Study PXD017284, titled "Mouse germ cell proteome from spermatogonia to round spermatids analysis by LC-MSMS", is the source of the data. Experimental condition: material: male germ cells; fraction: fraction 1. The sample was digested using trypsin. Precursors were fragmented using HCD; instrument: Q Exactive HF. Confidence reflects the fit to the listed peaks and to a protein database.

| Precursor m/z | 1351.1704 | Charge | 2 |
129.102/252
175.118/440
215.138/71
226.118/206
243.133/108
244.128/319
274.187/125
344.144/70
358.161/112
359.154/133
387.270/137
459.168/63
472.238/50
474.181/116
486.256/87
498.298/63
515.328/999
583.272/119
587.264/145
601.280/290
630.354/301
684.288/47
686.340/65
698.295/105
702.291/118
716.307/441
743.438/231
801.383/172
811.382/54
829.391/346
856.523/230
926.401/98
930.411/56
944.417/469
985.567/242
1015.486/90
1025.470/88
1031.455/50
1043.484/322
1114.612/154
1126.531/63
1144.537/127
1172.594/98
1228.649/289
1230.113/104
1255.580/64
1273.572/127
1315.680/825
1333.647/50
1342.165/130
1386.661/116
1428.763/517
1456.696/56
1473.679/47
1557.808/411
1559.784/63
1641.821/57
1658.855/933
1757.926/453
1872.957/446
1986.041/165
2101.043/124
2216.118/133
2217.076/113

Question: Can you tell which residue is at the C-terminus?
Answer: R, that is, arginine.

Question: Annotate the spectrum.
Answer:
ion	m/z
y1	175.118
a2	215.138
b2	243.133
DK internal	244.128
y2	274.187
DDL internal	344.144
b3	358.161
DKD internal	359.154
y3	387.270
DDLD internal	459.168
KDDL internal	472.238
DKDD internal	474.181
b4	486.256
y4-NH3	498.298
y4	515.328
b5-H2O	583.272
b5	601.280
y5	630.354
b6-H2O	698.295
b6	716.307
y6	743.438
b7-H2O	811.382
b7	829.391
y7	856.523
b8-H2O	926.401
b8	944.417
y8	985.567
a9	1015.486
b9-H2O	1025.470
b9	1043.484
y9	1114.612
b10-H2O	1126.531
b10	1144.537
y20++	1172.594
y10	1228.649
y21++	1230.113
b11	1273.572
y11	1315.680
p-H2O++	1342.165
b12	1386.661
y12	1428.763
b13	1473.679
y13	1557.808
y14-NH3	1641.821
y14	1658.855
y15	1757.926
y16	1872.957
y17	1986.041
y18	2101.043

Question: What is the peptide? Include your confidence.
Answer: LEDKDDLDVTELSNEELLDQLVR [almost certain]

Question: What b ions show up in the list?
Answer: b2, b3, b4, b5, b6, b7, b8, b9, b10, b11, b12 and b13.